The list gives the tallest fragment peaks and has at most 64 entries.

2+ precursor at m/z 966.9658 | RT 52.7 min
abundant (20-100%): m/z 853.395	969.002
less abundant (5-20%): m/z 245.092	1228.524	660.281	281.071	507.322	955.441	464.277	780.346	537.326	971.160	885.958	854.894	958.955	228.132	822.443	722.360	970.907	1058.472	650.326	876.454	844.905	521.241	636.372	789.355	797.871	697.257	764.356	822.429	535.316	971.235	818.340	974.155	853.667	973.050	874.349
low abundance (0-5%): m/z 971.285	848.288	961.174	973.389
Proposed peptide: NLPPLTADFAEDKDVC[Carbamidomethyl]K [0.60]
Observed mass: 1931.917 Da
Peak annotations: 853.395 -> y15++, 507.322 -> a5+, 228.132 -> b2+, 844.905 -> y15-NH3++, 521.241 -> y4+, 636.372 -> b6+, 764.356 -> y6+, 822.429 -> b8+, 535.316 -> b5+

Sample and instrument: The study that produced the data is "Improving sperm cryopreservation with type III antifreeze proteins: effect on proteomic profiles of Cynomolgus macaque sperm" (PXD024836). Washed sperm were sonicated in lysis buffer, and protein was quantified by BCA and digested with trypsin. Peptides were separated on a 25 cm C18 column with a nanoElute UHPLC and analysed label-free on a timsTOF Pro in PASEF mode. Experimental condition: organism: Macaca fascicularis; material: sperm. Proteins were subjected to digestion with trypsin. Mass spectrometer: timsTOF Pro.